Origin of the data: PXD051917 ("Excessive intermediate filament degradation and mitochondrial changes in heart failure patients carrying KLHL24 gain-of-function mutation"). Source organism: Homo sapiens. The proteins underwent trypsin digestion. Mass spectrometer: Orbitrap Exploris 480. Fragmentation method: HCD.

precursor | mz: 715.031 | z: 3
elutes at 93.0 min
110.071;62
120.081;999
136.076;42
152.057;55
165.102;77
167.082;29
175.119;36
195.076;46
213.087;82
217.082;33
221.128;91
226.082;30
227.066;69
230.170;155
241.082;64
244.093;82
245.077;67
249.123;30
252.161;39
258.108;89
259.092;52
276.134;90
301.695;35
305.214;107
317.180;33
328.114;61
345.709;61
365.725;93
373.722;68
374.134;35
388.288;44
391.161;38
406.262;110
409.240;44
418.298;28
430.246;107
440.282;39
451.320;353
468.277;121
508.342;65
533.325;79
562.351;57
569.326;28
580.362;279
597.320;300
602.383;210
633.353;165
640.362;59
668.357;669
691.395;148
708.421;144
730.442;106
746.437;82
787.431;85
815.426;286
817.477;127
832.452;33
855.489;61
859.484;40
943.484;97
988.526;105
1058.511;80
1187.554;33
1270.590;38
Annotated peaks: 451.320 [y1]; 580.362 [y2]; 708.421 [y3]; 855.489 [y4]; 468.277 [b1]; 597.320 [b2]; 668.357 [b3]; 815.426 [b4]; 943.484 [b5]; 1058.511 [b6]; 1187.554 [b7]; 562.351 [y2-18]; 691.395 [y3-17]; 345.709 [y3-18^2]; 1270.590 [b8-18]; 440.282 [a1]; 569.326 [a2]; 640.362 [a3]; 787.431 [a4]; 217.082 [int. DE-28]; 221.128 [int. TF-28]; 227.066 [int. DE-18]; 244.093 [int. QD]; 245.077 [int. DE]; 249.123 [int. TF]; 258.108 [int. QE]; 276.134 [int. FQ]; 391.161 [int. FQD]; 120.081 [Imm-F]; 136.076 [Imm-Y]; 305.214 [intact tag]
Peptide candidates:
* (tmtpro)-YEAFQDETFQEK(tmtpro): confident
Modifications: a TMTpro tag on the N-terminus and a TMTpro tag on K12 | Calculated monoisotopic mass: 2142.0766 Da | Intensity explained: 66% | Bond coverage: 11 of 11 | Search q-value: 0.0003 | Protein: Hephaestin (HEPH, Q9BQS7) | Location: 433-444 | Protein's organism: Homo sapiens